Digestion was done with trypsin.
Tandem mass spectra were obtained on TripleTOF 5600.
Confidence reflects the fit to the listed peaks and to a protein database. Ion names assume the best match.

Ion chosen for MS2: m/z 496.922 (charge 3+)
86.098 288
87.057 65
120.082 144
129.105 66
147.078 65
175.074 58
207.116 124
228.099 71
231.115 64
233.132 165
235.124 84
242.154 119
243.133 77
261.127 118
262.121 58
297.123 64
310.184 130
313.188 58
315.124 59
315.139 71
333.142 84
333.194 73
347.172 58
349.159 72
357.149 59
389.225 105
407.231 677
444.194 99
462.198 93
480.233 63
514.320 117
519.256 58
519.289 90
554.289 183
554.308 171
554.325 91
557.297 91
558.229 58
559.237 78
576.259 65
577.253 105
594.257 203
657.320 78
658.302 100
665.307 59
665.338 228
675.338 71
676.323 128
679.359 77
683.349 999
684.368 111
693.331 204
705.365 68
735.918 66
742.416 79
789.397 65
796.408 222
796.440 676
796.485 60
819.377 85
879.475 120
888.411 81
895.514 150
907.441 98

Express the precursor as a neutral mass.
It is 1487.744 Da, since (m/z − 1.00728) × 3 gives that value.

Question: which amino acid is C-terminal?
Lysine, written K.

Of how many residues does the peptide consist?
It has 13 residues.

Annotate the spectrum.
310.18 [y2], 407.23 [y3], 554.29 [y4], 683.35 [y5], 796.44 [y6], 895.51 [y7], 175.07 [b2], 333.14 [b4], 594.26 [b6], 693.33 [b7], 129.11 [y1-H2O], 389.23 [y3-H2O], 665.34 [y5-H2O], 228.10 [b3-H2O], 315.12 [b4-H2O], 462.20 [b5-H2O], 576.26 [b6-H2O], 789.40 [b8-NH3], 147.08 [a2], 233.13 [PY-CO internal], 261.13 [PY internal], 262.12 [FN internal], 86.10 [imm L/I], 87.06 [imm N], 120.08 [imm F]

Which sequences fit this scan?
1) SSASFNVIEFPYK, probability 0.99

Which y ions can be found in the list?
y2, y3, y4, y5, y6 and y7.

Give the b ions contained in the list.
b2, b4, b6 and b7.

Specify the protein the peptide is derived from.
Integrin alpha-V (ITGAV, P06756), residues 952 to 964.

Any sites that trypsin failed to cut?
None present.